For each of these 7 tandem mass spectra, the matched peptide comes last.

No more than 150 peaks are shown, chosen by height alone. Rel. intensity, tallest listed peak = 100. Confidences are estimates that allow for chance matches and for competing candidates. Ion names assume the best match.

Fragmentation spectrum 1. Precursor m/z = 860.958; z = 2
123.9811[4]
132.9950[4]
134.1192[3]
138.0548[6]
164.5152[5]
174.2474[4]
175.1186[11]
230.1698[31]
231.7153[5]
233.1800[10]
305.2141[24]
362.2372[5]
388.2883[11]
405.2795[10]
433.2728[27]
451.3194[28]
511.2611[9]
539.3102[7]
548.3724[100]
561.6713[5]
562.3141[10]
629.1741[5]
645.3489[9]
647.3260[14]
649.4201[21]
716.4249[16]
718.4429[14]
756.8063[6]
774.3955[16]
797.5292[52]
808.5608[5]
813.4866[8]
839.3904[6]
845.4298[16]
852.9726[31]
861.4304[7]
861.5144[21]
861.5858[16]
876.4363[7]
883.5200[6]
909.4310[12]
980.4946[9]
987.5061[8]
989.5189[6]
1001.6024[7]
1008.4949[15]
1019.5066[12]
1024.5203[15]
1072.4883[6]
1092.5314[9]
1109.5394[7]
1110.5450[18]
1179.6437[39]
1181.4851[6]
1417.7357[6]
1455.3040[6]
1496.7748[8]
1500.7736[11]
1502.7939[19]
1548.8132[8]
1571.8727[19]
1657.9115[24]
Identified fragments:
451.32 → y1 +K(tmtpro)
548.37 → y2 +P
649.42 → y3 +T
883.52 → y5 +AY
433.27 → b1 +(tmtpro)-Q
562.31 → b2 +E
909.43 → b5 +M(ox)EA
1072.49 → b6 +Y
645.35 → b3-CH4SO
774.40 → b4-CH4SO
845.43 → b5-CH4SO
1008.49 → b6-CH4SO
1109.54 → b7-CH4SO
405.28 → a1
305.21 → intact tag
Ranking:
1. (tmtpro)-QEM(ox)EAYTPK(tmtpro), 0.99

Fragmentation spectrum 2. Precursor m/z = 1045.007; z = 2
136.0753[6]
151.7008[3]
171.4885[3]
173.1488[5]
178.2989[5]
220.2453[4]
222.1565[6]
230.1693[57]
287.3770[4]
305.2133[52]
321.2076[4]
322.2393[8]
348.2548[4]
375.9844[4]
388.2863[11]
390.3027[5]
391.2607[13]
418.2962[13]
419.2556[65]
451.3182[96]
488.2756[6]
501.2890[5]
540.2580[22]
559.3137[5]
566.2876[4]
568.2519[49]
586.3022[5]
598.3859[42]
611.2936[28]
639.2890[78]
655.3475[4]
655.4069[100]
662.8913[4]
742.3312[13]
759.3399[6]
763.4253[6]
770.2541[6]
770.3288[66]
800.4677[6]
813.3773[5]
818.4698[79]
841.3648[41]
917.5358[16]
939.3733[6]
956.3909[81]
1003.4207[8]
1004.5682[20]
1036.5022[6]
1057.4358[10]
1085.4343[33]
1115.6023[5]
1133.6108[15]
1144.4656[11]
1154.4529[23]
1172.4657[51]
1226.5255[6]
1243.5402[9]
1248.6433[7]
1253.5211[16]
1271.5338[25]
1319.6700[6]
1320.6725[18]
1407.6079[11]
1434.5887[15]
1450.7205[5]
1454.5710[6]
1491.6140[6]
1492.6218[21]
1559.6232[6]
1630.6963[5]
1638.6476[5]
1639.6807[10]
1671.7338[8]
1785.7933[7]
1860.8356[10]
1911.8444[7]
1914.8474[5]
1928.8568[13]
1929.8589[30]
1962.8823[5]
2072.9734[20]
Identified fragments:
451.32 → y1 +K[+304.2071]
598.39 → y2 +F
655.41 → y3 +G
818.47 → y4 +Y
917.54 → y5 +V
1004.57 → y6 +S
1133.61 → y7 +E
1248.64 → y8 +D
1319.67 → y9 +A
1450.72 → y10 +M
419.26 → b1 +[+304.2071]-N
568.25 → b2 +C[+45.9877]
639.29 → b3 +A
770.33 → b4 +M
841.36 → b5 +A
956.39 → b6 +D
1085.43 → b7 +E
1172.47 → b8 +S
1271.53 → b9 +V
1434.59 → b10 +Y
1491.61 → b11 +G
1115.60 → y7-H2O
939.37 → b6-NH3
1154.45 → b8-H2O
1253.52 → b9-H2O
391.26 → a1
540.26 → a2
611.29 → a3
742.33 → a4
1057.44 → a7
1144.47 → a8
1243.54 → a9
136.08 → immonium Y
305.21 → intact tag
Ranking:
1. [+304.2071]-NC[+45.9877]AMADESVYGFK[+304.2071], 0.90

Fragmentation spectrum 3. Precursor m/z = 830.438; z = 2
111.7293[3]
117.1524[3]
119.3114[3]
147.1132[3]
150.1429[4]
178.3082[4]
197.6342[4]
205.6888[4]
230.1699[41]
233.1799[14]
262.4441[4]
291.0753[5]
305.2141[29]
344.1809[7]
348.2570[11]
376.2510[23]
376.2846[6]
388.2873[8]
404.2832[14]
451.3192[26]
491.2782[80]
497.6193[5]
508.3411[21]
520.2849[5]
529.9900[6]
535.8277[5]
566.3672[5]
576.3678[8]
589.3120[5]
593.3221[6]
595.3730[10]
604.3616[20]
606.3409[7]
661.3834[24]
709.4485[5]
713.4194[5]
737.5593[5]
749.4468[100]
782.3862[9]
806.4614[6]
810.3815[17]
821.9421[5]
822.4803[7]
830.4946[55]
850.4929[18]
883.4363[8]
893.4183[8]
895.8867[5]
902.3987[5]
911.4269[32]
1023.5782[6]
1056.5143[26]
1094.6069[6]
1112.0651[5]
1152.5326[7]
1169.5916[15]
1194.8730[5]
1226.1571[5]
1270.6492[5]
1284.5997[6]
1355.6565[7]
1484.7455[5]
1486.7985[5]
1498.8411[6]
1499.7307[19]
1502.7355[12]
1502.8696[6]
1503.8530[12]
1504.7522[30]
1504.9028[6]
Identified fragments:
451.32 → y1 +K[+304.2071]
508.34 → y2 +G
595.37 → y3 +S
749.45 → y5 +PG
850.49 → y6 +T
1056.51 → y8 +GC[+45.9877]
1169.59 → y9 +I
376.25 → b1 +[+304.2071]-A
491.28 → b2 +D
604.36 → b3 +I
661.38 → b4 +G
810.38 → b5 +C[+45.9877]
911.43 → b6 +T
1152.53 → b9 +PGS
893.42 → b6-H2O
348.26 → a1
576.37 → a3
782.39 → a5
883.44 → a6
305.21 → intact tag
Ranking:
1. [+304.2071]-ADIGC[+45.9877]TPGSGK[+304.2071], 0.90

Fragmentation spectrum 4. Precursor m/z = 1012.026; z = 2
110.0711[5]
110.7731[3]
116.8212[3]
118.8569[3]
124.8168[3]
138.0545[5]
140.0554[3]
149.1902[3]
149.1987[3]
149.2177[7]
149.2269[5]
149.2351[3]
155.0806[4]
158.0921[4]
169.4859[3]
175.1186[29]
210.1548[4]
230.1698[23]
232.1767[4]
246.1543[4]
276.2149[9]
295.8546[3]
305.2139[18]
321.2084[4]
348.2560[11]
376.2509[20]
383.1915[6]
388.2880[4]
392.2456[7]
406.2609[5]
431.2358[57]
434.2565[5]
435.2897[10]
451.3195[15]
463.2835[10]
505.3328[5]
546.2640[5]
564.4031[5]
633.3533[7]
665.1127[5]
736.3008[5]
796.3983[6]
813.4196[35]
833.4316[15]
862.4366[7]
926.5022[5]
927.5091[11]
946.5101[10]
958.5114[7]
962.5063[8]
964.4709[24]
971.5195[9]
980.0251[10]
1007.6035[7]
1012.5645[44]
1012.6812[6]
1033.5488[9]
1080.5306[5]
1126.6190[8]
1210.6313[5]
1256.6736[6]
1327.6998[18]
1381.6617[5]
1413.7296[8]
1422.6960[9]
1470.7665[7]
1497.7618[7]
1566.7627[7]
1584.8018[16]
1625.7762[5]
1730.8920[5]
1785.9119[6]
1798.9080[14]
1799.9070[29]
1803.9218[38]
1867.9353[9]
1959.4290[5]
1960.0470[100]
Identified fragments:
175.12 → y1 +R
246.15 → y2 +A
431.24 → y4 +NA
546.26 → y5 +D
813.42 → y8 +PGL
926.50 → y9 +I
1126.62 → y11 +LS
1413.73 → y14 +SAE
376.25 → b1 +(tmtpro)-A
463.28 → b2 +S
1210.63 → b9
158.09 → y1-NH3
796.40 → y8-NH3
633.35 → b4-CH4SO
833.43 → b6-CH4SO
946.51 → b7-CH4SO
1033.55 → b8-CH4SO
348.26 → a1
435.29 → a2
980.03 → prec-CH4SO^2
383.19 → PGLD internal
305.21 → intact tag
Ranking:
1. (tmtpro)-ASM(ox)SAELSIPGLDNAAR, 0.99

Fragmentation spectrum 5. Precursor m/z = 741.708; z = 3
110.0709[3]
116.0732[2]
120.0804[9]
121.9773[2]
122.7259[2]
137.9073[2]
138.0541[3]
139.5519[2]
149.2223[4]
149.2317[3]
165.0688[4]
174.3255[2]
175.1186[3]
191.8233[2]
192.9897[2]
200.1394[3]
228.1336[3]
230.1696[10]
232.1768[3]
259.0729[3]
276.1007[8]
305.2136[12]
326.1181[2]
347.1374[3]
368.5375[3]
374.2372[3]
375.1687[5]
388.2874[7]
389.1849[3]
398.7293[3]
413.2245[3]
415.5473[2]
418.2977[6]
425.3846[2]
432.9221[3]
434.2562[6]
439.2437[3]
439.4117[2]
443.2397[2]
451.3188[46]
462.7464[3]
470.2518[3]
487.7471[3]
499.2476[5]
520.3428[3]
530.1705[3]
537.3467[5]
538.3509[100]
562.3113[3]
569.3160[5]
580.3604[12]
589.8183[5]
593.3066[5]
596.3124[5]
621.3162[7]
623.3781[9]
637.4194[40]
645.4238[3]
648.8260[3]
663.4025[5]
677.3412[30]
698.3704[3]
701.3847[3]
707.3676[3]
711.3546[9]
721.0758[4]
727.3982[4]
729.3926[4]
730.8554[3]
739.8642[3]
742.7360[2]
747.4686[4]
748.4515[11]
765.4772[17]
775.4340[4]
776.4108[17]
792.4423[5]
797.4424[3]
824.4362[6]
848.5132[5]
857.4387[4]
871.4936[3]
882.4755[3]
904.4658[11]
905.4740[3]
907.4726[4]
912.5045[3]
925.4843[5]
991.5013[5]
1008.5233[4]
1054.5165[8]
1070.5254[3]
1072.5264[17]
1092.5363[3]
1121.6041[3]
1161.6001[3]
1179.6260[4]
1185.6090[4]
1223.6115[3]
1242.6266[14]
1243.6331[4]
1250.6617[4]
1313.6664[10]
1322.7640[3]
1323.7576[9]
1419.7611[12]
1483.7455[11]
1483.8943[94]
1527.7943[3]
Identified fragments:
451.32 → y1 +K(tmtpro)
580.36 → y2 +E
727.40 → y3 +M(ox)
434.26 → b1 +(tmtpro)-E
562.31 → b2 +Q
677.34 → b3 +D
776.41 → b4 +V
904.47 → b5 +Q
991.50 → b6 +S
1092.54 → b7 +T
663.40 → y3-CH4SO
792.44 → y4-CH4SO
120.08 → immonium F
305.21 → intact tag
905.47 → b5+i
Ranking:
1. (tmtpro)-EQDVQSTFQEM(ox)EK(tmtpro), 0.99

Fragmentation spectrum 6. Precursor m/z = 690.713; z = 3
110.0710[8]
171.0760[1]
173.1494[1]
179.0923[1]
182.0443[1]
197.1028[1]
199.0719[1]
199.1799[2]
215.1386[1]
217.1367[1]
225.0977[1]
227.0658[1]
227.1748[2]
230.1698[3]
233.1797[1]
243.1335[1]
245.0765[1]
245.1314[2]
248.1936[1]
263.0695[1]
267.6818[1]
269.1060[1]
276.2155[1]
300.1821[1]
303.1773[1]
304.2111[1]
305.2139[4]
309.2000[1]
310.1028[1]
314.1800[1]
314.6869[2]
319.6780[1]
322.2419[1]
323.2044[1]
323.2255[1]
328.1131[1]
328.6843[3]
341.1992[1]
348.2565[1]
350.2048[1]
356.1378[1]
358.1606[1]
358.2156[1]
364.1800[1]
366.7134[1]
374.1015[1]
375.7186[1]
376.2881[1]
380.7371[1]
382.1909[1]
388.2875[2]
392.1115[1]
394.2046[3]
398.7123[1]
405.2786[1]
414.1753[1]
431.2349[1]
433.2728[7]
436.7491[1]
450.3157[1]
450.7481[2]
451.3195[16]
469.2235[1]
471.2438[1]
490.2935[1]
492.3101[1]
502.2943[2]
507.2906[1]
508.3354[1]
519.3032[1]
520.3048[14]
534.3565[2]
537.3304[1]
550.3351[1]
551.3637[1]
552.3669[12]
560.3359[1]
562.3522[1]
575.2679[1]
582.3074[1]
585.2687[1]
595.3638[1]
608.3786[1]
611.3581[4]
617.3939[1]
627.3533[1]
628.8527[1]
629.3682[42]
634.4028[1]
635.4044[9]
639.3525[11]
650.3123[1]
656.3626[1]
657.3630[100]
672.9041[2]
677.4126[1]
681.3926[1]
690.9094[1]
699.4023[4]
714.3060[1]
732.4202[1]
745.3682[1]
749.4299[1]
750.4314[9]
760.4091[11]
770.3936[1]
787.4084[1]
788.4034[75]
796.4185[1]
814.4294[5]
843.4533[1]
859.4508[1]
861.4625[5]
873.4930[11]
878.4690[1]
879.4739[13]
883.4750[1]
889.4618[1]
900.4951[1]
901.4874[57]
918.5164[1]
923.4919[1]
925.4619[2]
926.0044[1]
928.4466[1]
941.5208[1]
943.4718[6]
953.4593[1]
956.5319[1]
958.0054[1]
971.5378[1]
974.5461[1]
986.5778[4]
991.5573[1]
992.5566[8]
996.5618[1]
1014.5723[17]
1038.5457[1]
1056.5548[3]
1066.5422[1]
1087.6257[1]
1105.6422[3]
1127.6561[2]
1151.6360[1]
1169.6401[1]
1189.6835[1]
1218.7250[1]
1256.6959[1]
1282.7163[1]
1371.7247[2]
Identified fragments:
451.32 → y1 +K(tmtpro)
552.37 → y2 +T
699.40 → y3 +M(ox)
350.20 → y3^2
814.43 → y4 +D
943.47 → y5 +E
1056.55 → y6 +I
1169.64 → y7 +L
1282.72 → y8 +L
433.27 → b1 +(tmtpro)-Q
520.30 → b2 +S
657.36 → b3 +H
788.40 → b4 +M
901.49 → b5 +L
1014.57 → b6 +L
1127.66 → b7 +I
1256.70 → b8 +E
628.85 → b8^2
1371.72 → b9 +D
534.36 → y2-H2O
267.68 → y2-H2O^2
635.40 → y3-CH4SO
681.39 → y3-H2O
341.20 → y3-H2O^2
750.43 → y4-CH4SO
796.42 → y4-H2O
398.71 → y4-H2O^2
879.47 → y5-CH4SO
925.46 → y5-H2O
992.56 → y6-CH4SO
1038.55 → y6-H2O
1105.64 → y7-CH4SO
1151.64 → y7-H2O
1218.73 → y8-CH4SO
502.29 → b2-H2O
639.35 → b3-H2O
770.39 → b4-H2O
883.48 → b5-H2O
996.56 → b6-H2O
405.28 → a1
492.31 → a2
629.37 → a3
760.41 → a4
873.49 → a5
986.58 → a6
197.10 → SH-CO internal
199.18 → LL-CO internal
215.14 → IE-CO internal
217.14 → ML-CO internal
225.10 → SH internal
227.07 → ED-H2O internal
227.17 → LL internal
243.13 → IE internal
245.08 → ED internal
245.13 → ML internal
263.07 → DM(ox) internal
269.11 → HM internal
356.14 → SHM internal
358.16 → IED internal
358.22 → MLL internal
374.10 → EDM(ox)-H2O internal
382.19 → HML internal
392.11 → EDM(ox) internal
469.22 → SHML internal
471.24 → LIED internal
110.07 → immonium H
305.21 → intact tag
Ranking:
1. (tmtpro)-QSHMLLIEDM(ox)TK(tmtpro), 0.99

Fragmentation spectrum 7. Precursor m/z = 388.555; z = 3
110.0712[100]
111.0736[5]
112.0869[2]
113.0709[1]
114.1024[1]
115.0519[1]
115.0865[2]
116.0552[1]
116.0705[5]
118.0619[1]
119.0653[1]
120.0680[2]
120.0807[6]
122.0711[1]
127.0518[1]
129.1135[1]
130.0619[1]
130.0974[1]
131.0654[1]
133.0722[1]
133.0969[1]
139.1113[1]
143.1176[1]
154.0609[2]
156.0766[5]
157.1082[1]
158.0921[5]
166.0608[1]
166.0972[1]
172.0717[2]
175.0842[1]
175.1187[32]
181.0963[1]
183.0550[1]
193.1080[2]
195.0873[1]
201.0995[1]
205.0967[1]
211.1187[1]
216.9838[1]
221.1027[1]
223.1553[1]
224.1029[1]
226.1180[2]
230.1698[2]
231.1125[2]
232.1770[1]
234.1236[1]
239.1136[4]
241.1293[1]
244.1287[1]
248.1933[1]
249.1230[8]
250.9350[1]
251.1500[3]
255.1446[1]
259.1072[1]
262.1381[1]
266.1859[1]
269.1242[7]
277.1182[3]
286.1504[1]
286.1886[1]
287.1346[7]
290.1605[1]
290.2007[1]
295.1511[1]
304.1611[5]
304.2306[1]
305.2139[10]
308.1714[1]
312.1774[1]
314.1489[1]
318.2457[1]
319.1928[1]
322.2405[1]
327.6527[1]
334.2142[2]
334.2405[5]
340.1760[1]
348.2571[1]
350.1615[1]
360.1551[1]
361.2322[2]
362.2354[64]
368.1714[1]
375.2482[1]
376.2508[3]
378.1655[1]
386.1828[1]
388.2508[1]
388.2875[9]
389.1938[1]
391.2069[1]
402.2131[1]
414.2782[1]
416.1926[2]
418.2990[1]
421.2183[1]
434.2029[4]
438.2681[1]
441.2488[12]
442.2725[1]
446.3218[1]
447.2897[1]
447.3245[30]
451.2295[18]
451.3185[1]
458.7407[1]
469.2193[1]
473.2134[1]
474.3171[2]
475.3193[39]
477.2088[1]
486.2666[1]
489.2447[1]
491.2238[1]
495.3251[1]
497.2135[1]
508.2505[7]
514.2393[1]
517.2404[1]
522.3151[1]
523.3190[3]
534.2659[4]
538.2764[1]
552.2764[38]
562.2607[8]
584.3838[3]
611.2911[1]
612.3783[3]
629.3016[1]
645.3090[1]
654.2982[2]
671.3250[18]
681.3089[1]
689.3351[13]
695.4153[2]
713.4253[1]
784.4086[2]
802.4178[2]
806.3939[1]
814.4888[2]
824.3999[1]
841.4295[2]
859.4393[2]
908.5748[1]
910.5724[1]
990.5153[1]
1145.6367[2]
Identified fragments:
175.12 → y1 +R
304.16 → y2 +E
451.23 → y3 +F
226.12 → y3^2
552.28 → y4 +T
689.34 → y5 +H
802.42 → y6 +L
362.24 → b1 +(tmtpro)-G
475.32 → b2 +L
612.38 → b3 +H
713.43 → b4 +T
157.11 → y1-H2O
158.09 → y1-NH3
286.15 → y2-H2O
287.13 → y2-NH3
434.20 → y3-NH3
534.27 → y4-H2O
671.33 → y5-H2O
784.41 → y6-H2O
695.42 → b4-H2O
486.27 → b6-H2O^2
334.24 → a1
447.32 → a2
584.38 → a3
211.12 → HT-CO internal
221.10 → HT-H2O internal
223.16 → LH-CO internal
231.11 → TF-H2O internal
239.11 → HT internal
249.12 → TF internal
251.15 → LH internal
259.11 → FE-H2O internal
277.12 → FE internal
360.16 → TFE-H2O internal
368.17 → HTF-H2O internal
378.17 → TFE internal
386.18 → HTF internal
110.07 → immonium H
112.09 → immonium R-NH3
120.08 → immonium F
129.11 → immonium R
305.21 → intact tag
111.07 → immonium H+i
Ranking:
1. (tmtpro)-GLHTFER, 0.99

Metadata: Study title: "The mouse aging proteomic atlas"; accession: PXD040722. Sample: Mus musculus. The peptides come from proteins digested with trypsin. Run on Orbitrap Fusion Lumos.